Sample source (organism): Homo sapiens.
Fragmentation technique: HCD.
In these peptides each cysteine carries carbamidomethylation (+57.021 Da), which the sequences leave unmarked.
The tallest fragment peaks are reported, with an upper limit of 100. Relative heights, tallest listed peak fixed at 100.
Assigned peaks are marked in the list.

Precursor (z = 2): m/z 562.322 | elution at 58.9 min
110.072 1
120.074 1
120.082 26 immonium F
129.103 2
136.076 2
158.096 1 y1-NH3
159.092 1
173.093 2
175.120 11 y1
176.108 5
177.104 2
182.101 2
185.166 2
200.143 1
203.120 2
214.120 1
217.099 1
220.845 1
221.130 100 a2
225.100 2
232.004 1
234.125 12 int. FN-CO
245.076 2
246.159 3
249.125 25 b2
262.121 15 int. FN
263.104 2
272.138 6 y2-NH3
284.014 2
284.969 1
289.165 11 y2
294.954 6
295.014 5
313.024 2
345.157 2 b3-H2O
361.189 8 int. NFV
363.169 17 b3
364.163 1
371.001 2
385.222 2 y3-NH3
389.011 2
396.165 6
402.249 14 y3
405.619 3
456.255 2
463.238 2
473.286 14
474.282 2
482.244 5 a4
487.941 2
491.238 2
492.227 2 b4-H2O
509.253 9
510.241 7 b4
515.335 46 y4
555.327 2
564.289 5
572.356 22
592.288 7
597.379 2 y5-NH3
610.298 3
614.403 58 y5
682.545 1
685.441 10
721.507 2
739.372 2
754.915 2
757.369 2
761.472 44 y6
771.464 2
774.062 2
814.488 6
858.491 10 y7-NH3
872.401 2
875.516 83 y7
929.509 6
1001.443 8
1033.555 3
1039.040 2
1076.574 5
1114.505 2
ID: TFNFVLINR [0.99]
Modifications: none
Protein: DNA oxidative demethylase ALKBH2 (ALKBH2, Q6NS38)
Protein positions: 152-160
Taxon: Homo sapiens